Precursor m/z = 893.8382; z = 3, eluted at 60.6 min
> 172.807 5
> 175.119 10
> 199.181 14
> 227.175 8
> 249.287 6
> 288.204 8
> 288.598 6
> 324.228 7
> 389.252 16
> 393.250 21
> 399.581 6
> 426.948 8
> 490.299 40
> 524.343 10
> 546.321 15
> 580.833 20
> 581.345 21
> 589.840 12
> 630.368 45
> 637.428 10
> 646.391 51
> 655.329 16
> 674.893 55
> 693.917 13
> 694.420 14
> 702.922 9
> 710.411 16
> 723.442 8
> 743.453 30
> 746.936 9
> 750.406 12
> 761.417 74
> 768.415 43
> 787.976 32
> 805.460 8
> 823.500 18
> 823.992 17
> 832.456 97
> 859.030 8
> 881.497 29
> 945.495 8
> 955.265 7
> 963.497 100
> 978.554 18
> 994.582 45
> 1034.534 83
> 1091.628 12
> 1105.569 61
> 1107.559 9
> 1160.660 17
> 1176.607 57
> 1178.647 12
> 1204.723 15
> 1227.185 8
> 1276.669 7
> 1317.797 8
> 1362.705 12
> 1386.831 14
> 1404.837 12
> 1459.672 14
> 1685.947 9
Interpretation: IIPSLIDEIPILSVAAAMADGVTTIR
P(correct): 0.99
Mods: none | Formula: C120H207N29O37S | Theoretical neutral mass: 2678.4928 Da | Intensity explained: 63% | Taxon: Ferrimicrobium acidiphilum | Order taken from the database: S4-L5, D7-E8, G21-V22
Peak identities:
175.119 y1
199.181 a2
227.175 b2
288.204 y2
324.228 b3
389.252 y3
393.250 b4-H2O
490.299 y4
524.343 b5
637.428 b6
646.391 y6
655.329 internal PSLIDE
761.417 y7
832.456 y8
881.497 b8
945.495 y9-H2O
963.497 y9
994.582 b9
1034.534 y10
1091.628 b10
1105.569 y11
1176.607 y12
1178.647 y23^2
1204.723 b11
1227.185 y24^2
1317.797 b12
1362.705 y14
1386.831 b13-H2O
1404.837 b13
1685.947 y17

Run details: Species sampled: Ferrimicrobium acidiphilum DSM 19497. Sample conditions: strain: DSM 19497; material: cells. Digestion of the proteins employed trypsin. Spectra were recorded on Orbitrap Fusion using HCD fragmentation.